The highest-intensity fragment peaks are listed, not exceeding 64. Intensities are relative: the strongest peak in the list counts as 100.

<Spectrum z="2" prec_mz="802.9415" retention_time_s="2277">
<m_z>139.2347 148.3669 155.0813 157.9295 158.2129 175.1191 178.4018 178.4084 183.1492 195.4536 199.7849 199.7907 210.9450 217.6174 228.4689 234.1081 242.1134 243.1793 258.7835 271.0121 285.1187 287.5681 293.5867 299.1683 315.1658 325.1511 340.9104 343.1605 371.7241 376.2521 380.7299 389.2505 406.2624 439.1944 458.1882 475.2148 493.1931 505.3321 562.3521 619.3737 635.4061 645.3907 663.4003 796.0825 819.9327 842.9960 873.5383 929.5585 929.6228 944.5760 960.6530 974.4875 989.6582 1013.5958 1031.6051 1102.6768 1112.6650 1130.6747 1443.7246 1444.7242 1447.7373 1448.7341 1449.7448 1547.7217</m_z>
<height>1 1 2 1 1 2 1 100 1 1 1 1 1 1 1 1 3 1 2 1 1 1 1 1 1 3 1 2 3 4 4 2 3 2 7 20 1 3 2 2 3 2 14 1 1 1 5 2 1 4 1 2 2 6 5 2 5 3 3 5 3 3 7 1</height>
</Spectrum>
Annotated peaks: y2 = 234.1081; int PGS = 242.1134; int PGST = 343.1605; b1 = 406.2624; y5-NH3 = 458.1882; y5 = 475.2148; b2 = 505.3321; b3 = 562.3521; a4 = 635.4061; b4-H2O = 645.3907; b4 = 663.4003; b6 = 873.5383; b7 = 944.5760; b8-H2O = 1013.5958; b8 = 1031.6051; a9 = 1102.6768; b9-H2O = 1112.6650; b9 = 1130.6747
Proposed peptide: (tmtpro)-TVGTPIASVPGSTN
Reliability: high
Formula: C63[13C]7H118N16[15N]2O24
Bond coverage: 9 of 13
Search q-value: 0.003
Organism: Homo sapiens
Observed mass: 1603.868 Da

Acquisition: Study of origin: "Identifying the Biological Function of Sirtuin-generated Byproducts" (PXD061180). In terms of species, the sample is from Homo sapiens. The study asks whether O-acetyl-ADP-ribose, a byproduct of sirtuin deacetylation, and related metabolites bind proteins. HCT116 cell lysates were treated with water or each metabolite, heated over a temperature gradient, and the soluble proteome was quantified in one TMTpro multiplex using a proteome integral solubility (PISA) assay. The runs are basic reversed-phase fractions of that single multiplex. Recorded for this sample: strain: HCT116; material: cell lysate; extract: soluble fraction after 48-58 °C heat gradient; multiplexed treatments: water control, O-acetyl-ADP-ribose, ADP-ribose, nicotinamide, NAD, AMP (1 mM each). enzyme=trypsin. Mass spectrometer Orbitrap Fusion Lumos, fragmentation HCD.